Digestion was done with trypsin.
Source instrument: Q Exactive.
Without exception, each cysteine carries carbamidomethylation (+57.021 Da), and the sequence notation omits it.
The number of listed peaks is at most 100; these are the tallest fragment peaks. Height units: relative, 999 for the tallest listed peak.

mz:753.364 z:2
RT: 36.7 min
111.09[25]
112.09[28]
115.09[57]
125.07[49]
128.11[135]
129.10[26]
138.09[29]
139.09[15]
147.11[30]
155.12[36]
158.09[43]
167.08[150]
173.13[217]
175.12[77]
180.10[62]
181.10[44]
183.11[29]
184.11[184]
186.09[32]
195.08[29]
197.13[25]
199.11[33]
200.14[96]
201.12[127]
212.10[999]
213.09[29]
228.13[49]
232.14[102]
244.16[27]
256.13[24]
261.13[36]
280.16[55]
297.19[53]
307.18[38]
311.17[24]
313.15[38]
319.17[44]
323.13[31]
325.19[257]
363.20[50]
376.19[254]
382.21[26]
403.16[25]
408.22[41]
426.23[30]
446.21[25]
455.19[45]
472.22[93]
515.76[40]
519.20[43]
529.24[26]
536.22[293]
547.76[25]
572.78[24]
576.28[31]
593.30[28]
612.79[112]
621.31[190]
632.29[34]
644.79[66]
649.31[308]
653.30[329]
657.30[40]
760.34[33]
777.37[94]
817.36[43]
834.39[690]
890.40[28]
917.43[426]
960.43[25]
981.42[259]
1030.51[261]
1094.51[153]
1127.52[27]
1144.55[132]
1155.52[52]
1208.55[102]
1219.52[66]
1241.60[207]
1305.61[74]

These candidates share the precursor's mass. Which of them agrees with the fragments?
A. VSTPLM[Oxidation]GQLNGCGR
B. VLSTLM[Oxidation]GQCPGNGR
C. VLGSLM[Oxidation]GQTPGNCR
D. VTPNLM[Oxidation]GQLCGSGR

D.

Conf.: firm, 99%
Fragment assignments: 175.12 y1 +R, 232.14 y2 +G, 319.17 y3 +S, 376.19 y4 +G, 536.22 y5 +C, 649.31 y6 +L, 777.37 y7 +Q, 834.39 y8 +G, 981.42 y9 +M[Oxidation], 1094.51 y10 +L, 547.76 y10 2+, 1208.55 y11 +N, 1305.61 y12 +P, 653.30 y12 2+, 201.12 b2 +VT, 158.09 y1-NH3, 519.20 y5-NH3, 632.29 y6-NH3, 760.34 y7-NH3, 817.36 y8-NH3, 917.43 y9-CH4SO, 1030.51 y10-CH4SO, 515.76 y10-CH4SO 2+, 1144.55 y11-CH4SO, 1241.60 y12-CH4SO, 621.31 y12-CH4SO 2+, 644.79 y12-NH3 2+, 183.11 b2-H2O, 280.16 b3-H2O, 173.13 a2, 181.10 int. TP-H2O, 184.11 int. PN-CO, 186.09 int. GQ, 199.11 int. TP, 200.14 int. NL-CO, 212.10 int. PN, 228.13 int. NL, 261.13 int. LM[Oxidation], 313.15 int. TPN, 325.19 int. PNL, 426.23 int. TPNL, 446.21 int. LM[Oxidation]GQ, 472.22 int. PNLM[Oxidation], 529.24 int. PNLM[Oxidation]G, 657.30 int. PNLM[Oxidation]GQ, 112.09 imm. R-NH3